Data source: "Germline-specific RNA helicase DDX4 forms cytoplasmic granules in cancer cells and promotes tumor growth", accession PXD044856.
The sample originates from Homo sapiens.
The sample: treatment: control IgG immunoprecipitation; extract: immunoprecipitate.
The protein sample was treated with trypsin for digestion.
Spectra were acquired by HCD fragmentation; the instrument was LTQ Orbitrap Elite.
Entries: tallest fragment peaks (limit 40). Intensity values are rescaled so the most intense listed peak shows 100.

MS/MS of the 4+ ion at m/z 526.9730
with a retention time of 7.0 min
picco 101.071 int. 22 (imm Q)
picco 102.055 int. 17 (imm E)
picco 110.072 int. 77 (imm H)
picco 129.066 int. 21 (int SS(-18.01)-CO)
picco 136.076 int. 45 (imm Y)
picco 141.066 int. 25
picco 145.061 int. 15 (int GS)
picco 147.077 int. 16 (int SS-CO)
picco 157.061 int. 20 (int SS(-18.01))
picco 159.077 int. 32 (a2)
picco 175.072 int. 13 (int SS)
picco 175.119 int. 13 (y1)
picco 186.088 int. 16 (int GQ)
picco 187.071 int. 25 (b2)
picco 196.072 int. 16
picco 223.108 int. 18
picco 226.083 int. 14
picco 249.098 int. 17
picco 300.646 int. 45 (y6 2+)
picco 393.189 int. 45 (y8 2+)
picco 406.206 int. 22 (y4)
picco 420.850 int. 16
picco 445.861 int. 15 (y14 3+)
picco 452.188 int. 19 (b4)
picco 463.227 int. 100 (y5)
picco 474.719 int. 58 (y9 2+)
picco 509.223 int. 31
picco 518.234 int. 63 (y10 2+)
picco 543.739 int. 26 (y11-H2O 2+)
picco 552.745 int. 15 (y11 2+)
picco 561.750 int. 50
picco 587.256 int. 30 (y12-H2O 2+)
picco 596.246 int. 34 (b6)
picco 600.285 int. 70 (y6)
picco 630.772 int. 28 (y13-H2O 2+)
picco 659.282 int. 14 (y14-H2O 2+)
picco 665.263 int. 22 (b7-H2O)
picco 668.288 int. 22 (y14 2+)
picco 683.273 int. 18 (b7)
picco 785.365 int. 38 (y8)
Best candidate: GEQHGSSSGSSS(-18.01)SYGQHGSGSR
Certainty: less likely
Lower-ranked matches: GEQHGSSSGSS(-18.01)SSYGQHGSGSR - less likely; GEQHGSSSGS(-18.01)SSSYGQHGSGSR - less likely; GEQHGSSSGSSSS(-18.01)YGQHGSGSR - less likely
Positional isomers that this scan does not fully resolve.
From protein: Hornerin (HRNR, Q86YZ3)
Location: 1910-1931
Organism: Homo sapiens